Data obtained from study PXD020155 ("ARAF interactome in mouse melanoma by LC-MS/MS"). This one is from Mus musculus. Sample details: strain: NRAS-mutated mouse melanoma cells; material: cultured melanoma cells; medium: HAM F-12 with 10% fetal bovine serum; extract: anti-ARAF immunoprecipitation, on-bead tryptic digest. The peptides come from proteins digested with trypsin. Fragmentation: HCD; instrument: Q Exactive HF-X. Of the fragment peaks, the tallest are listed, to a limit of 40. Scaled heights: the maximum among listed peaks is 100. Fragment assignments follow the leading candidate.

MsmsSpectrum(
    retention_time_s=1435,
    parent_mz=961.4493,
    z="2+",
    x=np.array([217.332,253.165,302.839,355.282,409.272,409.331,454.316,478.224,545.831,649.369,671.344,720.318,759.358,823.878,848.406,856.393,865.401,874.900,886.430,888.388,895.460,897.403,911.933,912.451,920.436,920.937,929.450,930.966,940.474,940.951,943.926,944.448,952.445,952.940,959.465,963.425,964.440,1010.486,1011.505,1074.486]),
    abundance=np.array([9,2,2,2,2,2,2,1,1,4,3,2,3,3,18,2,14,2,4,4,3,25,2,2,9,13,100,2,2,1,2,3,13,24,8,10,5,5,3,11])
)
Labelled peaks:
- 848.406: y7
- 963.425: y8
- 454.316: b4
- 959.465: b8
- 1074.486: b9
- 759.358: b13^2+
- 823.878: b14^2+
- 888.388: b15^2+
- 253.165: b2-17
- 895.460: b8-64
- 1010.486: b9-64
- 355.282: a3
- 929.450: parent-64^2+
- 952.445: parent-18^2+
- 952.940: parent-17^2+
Call: LRIAM[+15.9949]ENDDGRTEEEK
Conf.: 90%
Chemical formula: C76H128N24O32S
Calculated monoisotopic mass: 1920.8847 Da
Mass error: -0.3 ppm
Explained intensity: 64%
Precursor neutral mass: 1920.884 Da